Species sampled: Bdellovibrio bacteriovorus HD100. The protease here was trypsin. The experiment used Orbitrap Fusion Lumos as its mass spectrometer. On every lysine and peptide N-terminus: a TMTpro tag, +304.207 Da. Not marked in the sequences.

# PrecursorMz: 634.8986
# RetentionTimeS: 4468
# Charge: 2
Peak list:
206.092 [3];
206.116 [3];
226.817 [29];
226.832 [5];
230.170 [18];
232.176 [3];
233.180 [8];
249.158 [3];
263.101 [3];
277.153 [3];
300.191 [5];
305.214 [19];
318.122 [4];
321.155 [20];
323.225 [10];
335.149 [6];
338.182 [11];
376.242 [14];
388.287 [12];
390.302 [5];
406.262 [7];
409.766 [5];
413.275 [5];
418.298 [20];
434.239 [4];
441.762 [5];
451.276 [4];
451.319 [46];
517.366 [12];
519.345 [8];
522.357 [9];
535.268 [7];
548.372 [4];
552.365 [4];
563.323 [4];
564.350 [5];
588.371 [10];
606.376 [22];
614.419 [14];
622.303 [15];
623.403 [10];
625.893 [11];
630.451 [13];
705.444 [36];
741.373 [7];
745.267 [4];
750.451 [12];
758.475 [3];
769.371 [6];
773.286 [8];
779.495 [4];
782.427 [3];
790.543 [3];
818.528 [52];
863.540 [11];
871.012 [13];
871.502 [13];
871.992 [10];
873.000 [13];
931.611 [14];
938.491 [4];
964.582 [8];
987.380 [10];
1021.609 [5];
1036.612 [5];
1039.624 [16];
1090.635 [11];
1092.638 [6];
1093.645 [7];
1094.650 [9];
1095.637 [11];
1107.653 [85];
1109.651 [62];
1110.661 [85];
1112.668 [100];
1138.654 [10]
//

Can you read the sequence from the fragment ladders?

Precursor: m/z 634.8986; charge: 2+; neutral mass: 1267.783 Da.

Series: y; read from: C-terminus; start: water plus a proton (19.018):
y2 338.182: +319.164 = tentatively R + Y, order unknown
y4 564.350: +226.168 = possibly L/I + L/I
y6 750.451: +186.101 = tentatively S + V, order unknown
y7 863.540: +113.089 = L/I
Subtracting the last y ion from MH+: 405.25 = T with the terminal +304.21

b series, read from the N-terminus, beginning at a proton (1.007):
b1 406.262: +405.255 = T with the terminal +304.21
b2 519.345: +113.083 = L/I
b3 606.376: +87.031 = S
b4 705.444: +99.068 = V
b5 818.528: +113.084 = L/I
b6 931.611: +113.083 = L/I
What remains between the final b ion and the whole peptide (MH+, less water)? 319.17 = tentatively R + Y, order unknown

From these steps alone: TLSVLL(319.164 Da). I and L are not distinguished.

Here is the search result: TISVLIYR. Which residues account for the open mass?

319.164 Da is YR, whose residues add up to 319.164.
The whole peptide comes to 1267.782 Da, against 1267.783 measured.

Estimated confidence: high, 99%
Peak identities: 338.182 (y2), 564.350 (y4), 750.451 (y6), 863.540 (y7), 406.262 (b1), 519.345 (b2), 606.376 (b3), 705.444 (b4), 818.528 (b5), 931.611 (b6), 321.155 (y2-NH3), 434.239 (y3-NH3), 588.371 (b3-H2O), 625.893 (precursor-H2O²⁺), 300.191 (internal ISV), 413.275 (internal ISVL), 305.214 (whole tag)